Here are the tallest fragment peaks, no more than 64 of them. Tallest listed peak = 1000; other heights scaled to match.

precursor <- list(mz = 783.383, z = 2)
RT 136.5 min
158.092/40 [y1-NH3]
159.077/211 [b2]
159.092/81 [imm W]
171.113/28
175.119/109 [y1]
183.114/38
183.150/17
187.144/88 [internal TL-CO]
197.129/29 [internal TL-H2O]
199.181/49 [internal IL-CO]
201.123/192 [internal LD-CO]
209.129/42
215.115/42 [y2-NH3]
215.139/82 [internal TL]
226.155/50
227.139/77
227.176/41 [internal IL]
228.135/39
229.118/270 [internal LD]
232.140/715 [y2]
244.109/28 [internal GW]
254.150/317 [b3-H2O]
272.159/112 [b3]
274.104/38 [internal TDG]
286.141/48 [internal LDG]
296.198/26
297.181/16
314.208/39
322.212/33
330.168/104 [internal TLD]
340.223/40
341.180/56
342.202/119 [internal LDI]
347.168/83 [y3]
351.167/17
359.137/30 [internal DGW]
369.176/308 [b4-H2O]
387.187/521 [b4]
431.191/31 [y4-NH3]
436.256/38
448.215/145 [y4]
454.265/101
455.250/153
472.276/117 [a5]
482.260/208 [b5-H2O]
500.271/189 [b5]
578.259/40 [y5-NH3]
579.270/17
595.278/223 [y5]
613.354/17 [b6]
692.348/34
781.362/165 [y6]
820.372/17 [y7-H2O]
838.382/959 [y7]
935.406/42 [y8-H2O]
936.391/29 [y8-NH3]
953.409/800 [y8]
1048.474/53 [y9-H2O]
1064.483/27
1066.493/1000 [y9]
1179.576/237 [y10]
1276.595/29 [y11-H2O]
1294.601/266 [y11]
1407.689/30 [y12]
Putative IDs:
1. GTLDILDGWFTDGR - 99%
Modified residues: none; Chemical formula: C70H104N18O23; Monoisotopic mass: 1564.7522 Da; Intensity explained: 90%; Bonds covered: 12 of 13; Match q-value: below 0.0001; Precursor neutral mass: 1564.751 Da

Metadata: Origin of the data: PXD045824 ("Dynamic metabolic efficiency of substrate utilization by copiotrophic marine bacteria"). The study covers Alteromonas macleodii and Ruegeria pomeroyi DSS-3. Experimental condition: strain: DSS-3; material: cells; medium: acetate. Proteins were cut into peptides with trypsin. What were the spectra measured on? Orbitrap Fusion.